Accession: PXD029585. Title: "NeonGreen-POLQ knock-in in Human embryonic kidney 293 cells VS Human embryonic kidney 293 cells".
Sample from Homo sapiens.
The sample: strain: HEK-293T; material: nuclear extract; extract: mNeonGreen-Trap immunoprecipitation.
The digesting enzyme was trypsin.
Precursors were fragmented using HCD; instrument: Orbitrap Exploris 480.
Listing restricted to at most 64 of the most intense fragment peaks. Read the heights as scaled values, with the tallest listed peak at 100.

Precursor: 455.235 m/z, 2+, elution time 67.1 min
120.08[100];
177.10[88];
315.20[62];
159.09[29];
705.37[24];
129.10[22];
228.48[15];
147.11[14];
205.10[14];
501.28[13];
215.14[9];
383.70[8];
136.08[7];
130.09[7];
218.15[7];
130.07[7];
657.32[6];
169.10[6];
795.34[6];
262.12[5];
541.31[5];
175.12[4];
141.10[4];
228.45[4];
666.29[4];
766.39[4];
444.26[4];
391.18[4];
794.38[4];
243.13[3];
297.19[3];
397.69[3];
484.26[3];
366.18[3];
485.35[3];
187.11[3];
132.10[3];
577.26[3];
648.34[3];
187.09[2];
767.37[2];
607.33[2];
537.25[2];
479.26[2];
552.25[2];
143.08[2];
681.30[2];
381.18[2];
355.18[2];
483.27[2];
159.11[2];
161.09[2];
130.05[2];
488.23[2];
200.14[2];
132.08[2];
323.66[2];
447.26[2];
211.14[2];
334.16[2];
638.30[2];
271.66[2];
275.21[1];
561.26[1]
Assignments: [(147.11, "y1+"), (218.15, "y2+"), (315.20, "y3+"), (501.28, "y4+"), (648.34, "y5+"), (705.37, "y6+"), (205.10, "b2+"), (262.12, "b3+"), (129.10, "y1-H2O+"), (130.09, "y1-NH3+"), (200.14, "y2-H2O+"), (297.19, "y3-H2O+"), (483.27, "y4-H2O+"), (484.26, "y4-NH3+"), (187.09, "b2-H2O+"), (391.18, "b4-H2O+"), (577.26, "b5-H2O+"), (177.10, "a2+"), (141.10, "int PA-CO"), (169.10, "int PA"), (334.16, "int FW"), (355.18, "int WPA"), (488.23, "int GFWP"), (120.08, "F immonium"), (159.09, "W immonium")]
Ranked matches: {"GFGFWPAK": "99%"}
Mods: none; Explained intensity: 75%; Cleavages seen: 6 of 7; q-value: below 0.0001; From protein: Zinc finger MYND domain-containing protein 11 (ZMYND11, Q15326); Position in protein: 290-297; Precursor neutral mass: 908.455 Da; Order not fixed by the main ion series: G1-F2